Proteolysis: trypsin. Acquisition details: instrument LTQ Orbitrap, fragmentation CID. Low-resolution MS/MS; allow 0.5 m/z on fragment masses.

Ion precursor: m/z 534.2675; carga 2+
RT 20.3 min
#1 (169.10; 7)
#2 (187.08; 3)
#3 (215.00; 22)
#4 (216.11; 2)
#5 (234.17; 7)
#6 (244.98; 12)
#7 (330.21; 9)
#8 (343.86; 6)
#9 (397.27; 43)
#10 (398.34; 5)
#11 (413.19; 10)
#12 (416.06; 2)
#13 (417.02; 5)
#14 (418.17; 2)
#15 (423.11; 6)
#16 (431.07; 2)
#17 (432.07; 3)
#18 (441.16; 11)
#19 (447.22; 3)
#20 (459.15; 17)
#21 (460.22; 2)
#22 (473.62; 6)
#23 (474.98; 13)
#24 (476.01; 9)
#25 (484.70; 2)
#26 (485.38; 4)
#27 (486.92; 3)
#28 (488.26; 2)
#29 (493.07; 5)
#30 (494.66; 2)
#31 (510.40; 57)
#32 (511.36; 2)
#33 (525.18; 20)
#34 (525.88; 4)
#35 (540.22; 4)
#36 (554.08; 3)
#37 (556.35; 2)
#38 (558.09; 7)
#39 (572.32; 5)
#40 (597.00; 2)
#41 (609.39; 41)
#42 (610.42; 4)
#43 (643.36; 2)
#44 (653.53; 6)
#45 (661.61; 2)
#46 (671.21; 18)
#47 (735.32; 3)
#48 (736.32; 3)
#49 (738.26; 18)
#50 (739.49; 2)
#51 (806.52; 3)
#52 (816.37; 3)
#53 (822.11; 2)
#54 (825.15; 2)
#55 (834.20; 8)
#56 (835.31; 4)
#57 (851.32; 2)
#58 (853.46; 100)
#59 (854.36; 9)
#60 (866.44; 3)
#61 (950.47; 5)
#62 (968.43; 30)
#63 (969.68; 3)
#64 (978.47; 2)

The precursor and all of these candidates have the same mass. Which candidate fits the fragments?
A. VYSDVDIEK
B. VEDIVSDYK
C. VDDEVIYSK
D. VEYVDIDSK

C: VDDEVIYSK.

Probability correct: 0.99
Peak identities:
853.46: y7
510.40: y4
397.27: y3
609.39: y5
968.43: y8
215.00: b2
525.18: parent-H2O(2+)
738.26: y6
671.21: b6
459.15: b4
441.16: b4-H2O
330.21: b3
854.36: y7 isotope
834.20: b7
558.09: b5
234.17: y2
950.47: y8-H2O
398.34: y3 isotope
540.22: b5-H2O
610.42: y5 isotope
187.08: a2
816.37: b7-H2O
511.36: y4 isotope
460.22: b4 isotope